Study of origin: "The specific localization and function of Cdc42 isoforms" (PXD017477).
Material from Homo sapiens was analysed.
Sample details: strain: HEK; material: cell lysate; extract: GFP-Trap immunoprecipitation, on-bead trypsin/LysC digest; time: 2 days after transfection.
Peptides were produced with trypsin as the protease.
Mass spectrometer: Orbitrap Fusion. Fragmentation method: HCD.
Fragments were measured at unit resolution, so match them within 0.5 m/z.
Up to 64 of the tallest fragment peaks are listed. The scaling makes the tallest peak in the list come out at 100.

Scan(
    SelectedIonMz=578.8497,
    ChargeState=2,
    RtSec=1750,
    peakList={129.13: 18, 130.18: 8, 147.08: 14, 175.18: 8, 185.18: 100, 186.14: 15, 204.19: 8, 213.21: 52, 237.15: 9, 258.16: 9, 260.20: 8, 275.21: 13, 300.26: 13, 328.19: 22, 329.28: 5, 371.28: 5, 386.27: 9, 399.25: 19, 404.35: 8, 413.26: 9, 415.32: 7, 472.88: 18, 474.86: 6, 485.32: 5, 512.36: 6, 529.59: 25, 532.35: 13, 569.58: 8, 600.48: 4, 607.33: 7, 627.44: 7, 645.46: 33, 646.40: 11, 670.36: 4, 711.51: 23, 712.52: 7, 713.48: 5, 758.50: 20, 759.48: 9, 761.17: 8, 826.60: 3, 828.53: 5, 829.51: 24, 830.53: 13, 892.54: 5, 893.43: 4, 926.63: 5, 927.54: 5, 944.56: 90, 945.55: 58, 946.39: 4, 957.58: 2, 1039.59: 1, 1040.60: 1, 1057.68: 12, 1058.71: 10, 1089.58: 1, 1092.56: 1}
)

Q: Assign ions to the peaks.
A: 147.08 (y1); 275.21 (y2); 404.35 (y3); 532.35 (y4); 645.46 (y5); 758.50 (y6); 829.51 (y7); 415.32 (y7^2); 944.56 (y8); 472.88 (y8^2); 1057.68 (y9); 529.59 (y9^2); 213.21 (b2); 328.19 (b3); 399.25 (b4); 512.36 (b5); 129.13 (y1-H2O); 258.16 (y2-NH3); 386.27 (y3-H2O); 627.44 (y5-H2O); 926.63 (y8-H2O); 927.54 (y8-NH3); 1039.59 (y9-H2O); 1040.60 (y9-NH3); 607.33 (b6-H2O); 185.18 (a2); 300.26 (a3); 371.28 (a4); 646.40 (y5 isotope); 759.48 (y6 isotope); 830.53 (y7 isotope); 945.55 (y8 isotope); 1058.71 (y9 isotope)

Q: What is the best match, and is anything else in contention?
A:
#1 VLDAIIQEKK (high)

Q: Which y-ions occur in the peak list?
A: y1, y2, y3, y4, y5, y6, y7, y8 and y9.